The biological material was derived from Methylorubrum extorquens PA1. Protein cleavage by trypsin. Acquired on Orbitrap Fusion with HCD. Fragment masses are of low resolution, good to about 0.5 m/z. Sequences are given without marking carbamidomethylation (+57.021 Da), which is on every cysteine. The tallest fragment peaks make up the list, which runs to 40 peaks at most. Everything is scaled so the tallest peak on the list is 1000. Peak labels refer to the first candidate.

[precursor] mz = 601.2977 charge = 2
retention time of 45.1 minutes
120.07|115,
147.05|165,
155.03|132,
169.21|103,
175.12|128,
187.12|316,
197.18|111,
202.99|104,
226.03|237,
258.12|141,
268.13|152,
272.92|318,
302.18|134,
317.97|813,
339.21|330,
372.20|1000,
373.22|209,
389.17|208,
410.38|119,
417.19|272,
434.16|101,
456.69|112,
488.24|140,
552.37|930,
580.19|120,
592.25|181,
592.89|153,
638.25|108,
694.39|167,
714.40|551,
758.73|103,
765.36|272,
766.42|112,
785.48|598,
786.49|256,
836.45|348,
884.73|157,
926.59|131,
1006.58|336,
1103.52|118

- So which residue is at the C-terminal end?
  Lysine [K].

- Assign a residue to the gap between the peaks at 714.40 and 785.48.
  That is a gap of 71.08, so it matches alanine (A) (residue mass 71.04).

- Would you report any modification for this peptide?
  No modifications to list.

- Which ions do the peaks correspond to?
  * 147.05 = y(1)
* 169.21 = b(2)-H2O
* 187.12 = b(2)
* 258.12 = y(2)-NH3
* 317.97 = b(3)
* 372.20 = y(3)
* 373.22 = y(3) 13C
* 389.17 = a(4)
* 417.19 = b(4)
* 488.24 = b(5)
* 592.25 = prec-H2O²⁺
* 714.40 = y(7)
* 785.48 = y(8)
* 786.49 = y(8) 13C

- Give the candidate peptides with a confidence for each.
  DAMVALGGDPQK, near certain, 99%

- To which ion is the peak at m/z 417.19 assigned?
  For m/z 417.19, the assignment is b(4): the first 4 residues (DAMV), charge 1+.

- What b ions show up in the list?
  b2, b3, b4 and b5.

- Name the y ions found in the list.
  y1, y3, y7 and y8.